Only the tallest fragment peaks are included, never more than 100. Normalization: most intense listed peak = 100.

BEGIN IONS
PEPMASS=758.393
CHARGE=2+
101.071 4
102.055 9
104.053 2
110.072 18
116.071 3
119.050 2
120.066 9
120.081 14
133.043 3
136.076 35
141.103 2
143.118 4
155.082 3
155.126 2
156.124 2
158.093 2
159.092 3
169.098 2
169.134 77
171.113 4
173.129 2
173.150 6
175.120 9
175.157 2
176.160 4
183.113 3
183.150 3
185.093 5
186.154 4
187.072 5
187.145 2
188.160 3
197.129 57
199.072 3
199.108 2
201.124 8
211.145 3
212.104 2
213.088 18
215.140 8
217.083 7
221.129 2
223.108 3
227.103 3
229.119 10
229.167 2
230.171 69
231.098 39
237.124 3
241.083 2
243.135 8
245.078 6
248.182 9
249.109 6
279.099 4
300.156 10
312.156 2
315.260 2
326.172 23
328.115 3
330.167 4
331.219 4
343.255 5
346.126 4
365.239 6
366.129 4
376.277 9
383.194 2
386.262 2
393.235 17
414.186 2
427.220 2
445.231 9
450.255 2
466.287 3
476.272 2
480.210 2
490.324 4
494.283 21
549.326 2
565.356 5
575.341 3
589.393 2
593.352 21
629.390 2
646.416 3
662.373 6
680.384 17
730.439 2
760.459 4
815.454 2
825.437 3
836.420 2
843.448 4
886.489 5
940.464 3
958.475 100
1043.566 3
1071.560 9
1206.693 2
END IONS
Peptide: [TMT6plex]-YTVSYDIPVET [very strong, 99%]
Chemical formula: C67[13C]4H107N12[15N]O23
Theoretical neutral mass: 1514.7707 Da
Explained intensity: 50%
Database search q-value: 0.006
Protein: Laminin subunit alpha-1 (LAMA1, P25391)
Location: 589-599
Peak assignments:
120.066,y1
249.109,y2
445.231,y4
393.235,b1
494.283,b2
593.352,b3
680.384,b4
843.448,b5
958.475,b6
1071.560,b7
102.055,y1-H2O
231.098,y2-H2O
330.167,y3-H2O
427.220,y4-H2O
476.272,b2-H2O
575.341,b3-H2O
662.373,b4-H2O
825.437,b5-H2O
940.464,b6-H2O
365.239,a1
466.287,a2
565.356,a3
815.454,a5
1043.566,a7
326.172,internal-DIP
366.129,internal-SYD
136.076,imm(Y)
230.171,cleaved tag

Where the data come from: organism=Homo sapiens. The sample: strain: iPSC line with NKX2-1 GFP and SFTPC tdTomato reporters; material: iPSC-derived alveolar epithelial type 2 cells; genotype: doxycycline-inducible KRAS G12D in AAVS1; extract: whole proteome; tmt mix: doxycycline vs vehicle. Protease: trypsin. Measurements were performed with Q Exactive HF-X as the instrument. Processing: isotope clusters collapsed and converted to charge 1; other peaks left as measured.